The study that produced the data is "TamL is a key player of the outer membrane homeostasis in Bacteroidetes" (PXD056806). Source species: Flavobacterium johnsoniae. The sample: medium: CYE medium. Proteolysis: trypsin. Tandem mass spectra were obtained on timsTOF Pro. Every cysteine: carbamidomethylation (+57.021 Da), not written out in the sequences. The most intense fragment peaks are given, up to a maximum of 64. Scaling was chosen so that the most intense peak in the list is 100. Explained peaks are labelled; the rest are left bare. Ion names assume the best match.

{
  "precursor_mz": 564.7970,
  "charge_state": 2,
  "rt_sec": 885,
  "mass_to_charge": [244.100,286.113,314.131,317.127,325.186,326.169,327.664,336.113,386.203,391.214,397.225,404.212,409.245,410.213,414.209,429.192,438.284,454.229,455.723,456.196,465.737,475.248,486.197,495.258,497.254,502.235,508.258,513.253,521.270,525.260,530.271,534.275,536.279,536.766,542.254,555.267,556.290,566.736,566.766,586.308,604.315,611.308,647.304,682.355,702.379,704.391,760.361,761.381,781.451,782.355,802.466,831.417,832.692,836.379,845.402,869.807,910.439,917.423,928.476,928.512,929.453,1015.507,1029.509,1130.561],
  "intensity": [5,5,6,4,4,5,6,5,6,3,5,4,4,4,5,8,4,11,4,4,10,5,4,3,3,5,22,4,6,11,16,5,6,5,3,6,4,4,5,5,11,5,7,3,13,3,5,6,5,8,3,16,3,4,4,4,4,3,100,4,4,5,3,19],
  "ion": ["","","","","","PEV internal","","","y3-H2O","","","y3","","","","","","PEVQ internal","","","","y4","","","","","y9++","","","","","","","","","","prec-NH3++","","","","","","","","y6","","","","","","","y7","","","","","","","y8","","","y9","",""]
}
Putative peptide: ISPEVQAQEK, probability 0.99
PTMs: none; Share of listed intensity explained: 41%; Cleavages seen: 6 of 9; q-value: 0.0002; Organism: Flavobacterium johnsoniae; Precursor neutral mass: 1127.579 Da; Order taken from the database: V5-Q6, Q8-K10